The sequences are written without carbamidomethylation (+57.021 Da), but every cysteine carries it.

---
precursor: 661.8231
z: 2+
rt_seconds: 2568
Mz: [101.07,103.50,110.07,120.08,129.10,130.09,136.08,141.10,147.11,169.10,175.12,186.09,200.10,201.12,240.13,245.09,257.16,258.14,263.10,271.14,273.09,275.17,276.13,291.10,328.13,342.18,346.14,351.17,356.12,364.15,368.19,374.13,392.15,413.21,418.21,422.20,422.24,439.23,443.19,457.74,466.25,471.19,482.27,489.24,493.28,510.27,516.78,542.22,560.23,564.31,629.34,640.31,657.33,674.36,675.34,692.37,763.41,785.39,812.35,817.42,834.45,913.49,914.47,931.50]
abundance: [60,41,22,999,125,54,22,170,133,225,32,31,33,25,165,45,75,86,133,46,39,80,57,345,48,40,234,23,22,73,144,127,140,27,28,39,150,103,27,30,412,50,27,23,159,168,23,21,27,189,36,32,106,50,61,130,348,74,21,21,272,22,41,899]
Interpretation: [Formyl]-DFTPAAQAAFQK
Assignment confidence: 0.85
PTMs: formylation on the N-terminus | Elemental formula: C60H87N15O19 | Matched intensity: 87% | Cleavages seen: 10 of 11
What each peak is:
101.07 imm Q
120.08 imm F
129.10 y1-H2O
130.09 y1-NH3
141.10 PA-CO internal
147.11 y1
169.10 PA internal
200.10 AQ internal
240.13 PAA internal
257.16 y2-H2O
258.14 y2-NH3
263.10 a2
271.14 AAQ internal
273.09 b2-H2O
275.17 y2
276.13 FQ internal
291.10 b2
342.18 AAQA internal
364.15 a3
368.19 PAAQ internal
374.13 b3-H2O
392.15 b3
418.21 QAAF internal
422.24 y3
439.23 PAAQA internal
457.74 y9-NH3++
466.25 y9++
471.19 b4-H2O
493.28 y4
510.27 PAAQAA internal
516.78 y10++
542.22 b5-H2O
560.23 b5
564.31 y5
675.34 y6-NH3
692.37 y6
763.41 y7
812.35 b8-H2O
817.42 y8-NH3
834.45 y8
914.47 y9-NH3
931.50 y9

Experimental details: Sample source (organism): Mus musculus. Aged female mice were fed a high-fat diet with angiotensin II infusion to model HFpEF, then treated with semaglutide, vehicle or pair feeding, and compared with chow controls. Left ventricle and plasma proteomes were measured. Protein digestion was performed with trypsin. Fragmentation | HCD.